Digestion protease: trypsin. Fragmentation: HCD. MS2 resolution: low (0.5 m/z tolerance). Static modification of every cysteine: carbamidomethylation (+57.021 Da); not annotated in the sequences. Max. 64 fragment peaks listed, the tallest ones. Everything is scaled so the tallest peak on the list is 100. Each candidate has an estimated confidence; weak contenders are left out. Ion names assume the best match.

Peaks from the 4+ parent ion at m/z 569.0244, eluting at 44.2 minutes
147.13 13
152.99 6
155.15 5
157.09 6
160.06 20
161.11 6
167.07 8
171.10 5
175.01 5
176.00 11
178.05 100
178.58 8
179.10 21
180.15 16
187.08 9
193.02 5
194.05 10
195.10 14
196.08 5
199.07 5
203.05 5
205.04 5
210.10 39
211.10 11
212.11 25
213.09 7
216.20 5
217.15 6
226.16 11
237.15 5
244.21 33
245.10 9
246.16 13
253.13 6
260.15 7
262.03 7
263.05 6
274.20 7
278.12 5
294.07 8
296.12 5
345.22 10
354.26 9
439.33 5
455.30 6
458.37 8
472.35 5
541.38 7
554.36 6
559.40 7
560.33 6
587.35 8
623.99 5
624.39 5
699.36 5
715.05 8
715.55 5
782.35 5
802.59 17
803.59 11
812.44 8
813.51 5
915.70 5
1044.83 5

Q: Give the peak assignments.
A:
147.13,y1
187.08,a2
226.16,y2-H2O
244.21,y2
345.22,y3
458.37,y4
554.36,b5
587.35,y5
623.99,y11^2
715.55,y6
802.59,y7
803.59,y7 isotope
812.44,b7
813.51,b7 isotope
915.70,y8

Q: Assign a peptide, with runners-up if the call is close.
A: {"LTDHSEETNSDELSKELTPK": "99%"}

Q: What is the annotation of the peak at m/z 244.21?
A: The peak at m/z 244.21 is the ion y2, which here means the last 2 residues (PK), charge 1+.

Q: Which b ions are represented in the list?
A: b5 and b7.